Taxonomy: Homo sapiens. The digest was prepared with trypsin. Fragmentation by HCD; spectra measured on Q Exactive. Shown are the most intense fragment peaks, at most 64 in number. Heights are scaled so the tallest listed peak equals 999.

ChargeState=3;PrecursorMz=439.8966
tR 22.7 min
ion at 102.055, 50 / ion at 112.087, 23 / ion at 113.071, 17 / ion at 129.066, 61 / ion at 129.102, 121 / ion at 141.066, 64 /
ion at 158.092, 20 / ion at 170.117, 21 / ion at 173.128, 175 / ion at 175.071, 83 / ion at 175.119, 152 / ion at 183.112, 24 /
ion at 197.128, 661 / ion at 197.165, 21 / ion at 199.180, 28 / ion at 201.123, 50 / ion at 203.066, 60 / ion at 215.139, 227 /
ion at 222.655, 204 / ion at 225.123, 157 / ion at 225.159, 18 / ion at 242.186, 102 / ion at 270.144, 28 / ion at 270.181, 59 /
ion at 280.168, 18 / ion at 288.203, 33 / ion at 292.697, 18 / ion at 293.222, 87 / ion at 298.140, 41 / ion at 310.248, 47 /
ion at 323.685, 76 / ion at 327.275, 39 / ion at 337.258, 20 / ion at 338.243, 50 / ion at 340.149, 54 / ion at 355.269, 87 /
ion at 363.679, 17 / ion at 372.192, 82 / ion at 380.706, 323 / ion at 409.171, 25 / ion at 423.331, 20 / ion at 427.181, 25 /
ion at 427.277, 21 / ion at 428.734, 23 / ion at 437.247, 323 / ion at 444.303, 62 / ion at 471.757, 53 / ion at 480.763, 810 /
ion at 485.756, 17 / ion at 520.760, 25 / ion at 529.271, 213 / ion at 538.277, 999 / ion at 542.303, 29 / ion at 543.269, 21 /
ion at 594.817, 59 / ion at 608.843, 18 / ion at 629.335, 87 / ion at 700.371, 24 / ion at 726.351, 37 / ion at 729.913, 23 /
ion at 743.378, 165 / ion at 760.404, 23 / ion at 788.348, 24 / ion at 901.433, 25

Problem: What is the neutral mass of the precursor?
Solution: By the relation M = (m/z − 1.00728) × 3, M is 1316.668 Da.

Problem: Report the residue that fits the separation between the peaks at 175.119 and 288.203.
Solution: The spacing of 113.084 matches leucine or isoleucine (L/I), whose residue mass is 113.084.

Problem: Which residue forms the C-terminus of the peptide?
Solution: Arginine [R].

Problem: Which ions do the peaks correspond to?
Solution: y1 (175.119), y2 (288.203), y3 (444.303), y3^2+ (222.655), y4^2+ (280.168), y5^2+ (323.685), y6 (760.404), y6^2+ (380.706), y7^2+ (437.247), y8^2+ (480.763), y9^2+ (538.277), y10^2+ (594.817), y1-NH3 (158.092), y3-NH3 (427.277), y4-NH3 (542.303), y5-NH3 (629.335), y6-NH3 (743.378), y6-NH3^2+ (372.192), y7-NH3^2+ (428.734), y8-H2O^2+ (471.757), y9-H2O^2+ (529.271), b2-H2O (225.123), b3-H2O (340.149), b4-H2O (427.181), a1 (102.055), a2 (215.139), int. SL-CO (173.128), int. DS-CO (175.071), int. SL-H2O (183.112), int. SL (201.123), int. DS (203.066), imm(R-NH3) (112.087)

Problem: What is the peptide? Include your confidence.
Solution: ELDSLNSDRLR
Match confidence: 0.99